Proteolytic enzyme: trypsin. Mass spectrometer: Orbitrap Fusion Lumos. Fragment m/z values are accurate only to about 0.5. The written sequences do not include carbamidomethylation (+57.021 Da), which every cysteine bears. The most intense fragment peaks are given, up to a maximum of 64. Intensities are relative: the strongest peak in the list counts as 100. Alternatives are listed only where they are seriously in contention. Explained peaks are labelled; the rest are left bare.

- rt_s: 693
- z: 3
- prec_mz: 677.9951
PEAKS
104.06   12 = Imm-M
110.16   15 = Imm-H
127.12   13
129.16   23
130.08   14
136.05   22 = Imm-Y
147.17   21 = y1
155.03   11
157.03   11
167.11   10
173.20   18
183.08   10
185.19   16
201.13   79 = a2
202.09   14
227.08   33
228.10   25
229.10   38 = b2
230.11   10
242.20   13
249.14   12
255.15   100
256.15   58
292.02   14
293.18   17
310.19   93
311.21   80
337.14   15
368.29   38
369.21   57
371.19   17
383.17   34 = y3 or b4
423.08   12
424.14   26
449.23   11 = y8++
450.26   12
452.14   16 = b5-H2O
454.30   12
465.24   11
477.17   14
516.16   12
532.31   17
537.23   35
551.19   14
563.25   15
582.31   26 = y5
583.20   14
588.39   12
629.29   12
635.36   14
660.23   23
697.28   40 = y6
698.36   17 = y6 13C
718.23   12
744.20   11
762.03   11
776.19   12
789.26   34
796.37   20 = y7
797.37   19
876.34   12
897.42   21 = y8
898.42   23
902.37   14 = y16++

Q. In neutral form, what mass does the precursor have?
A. From (m/z − 1.00728) × 3 we get 2030.963 Da.

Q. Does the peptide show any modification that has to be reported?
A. No, there is none to report.

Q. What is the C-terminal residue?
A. K = lysine.

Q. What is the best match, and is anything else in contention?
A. VEGPSEYIMETVDAQHVK, probability 0.99

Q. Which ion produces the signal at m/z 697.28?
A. The peak at m/z 697.28 belongs to y6, i.e. the last 6 residues (DAQHVK), charge 1+.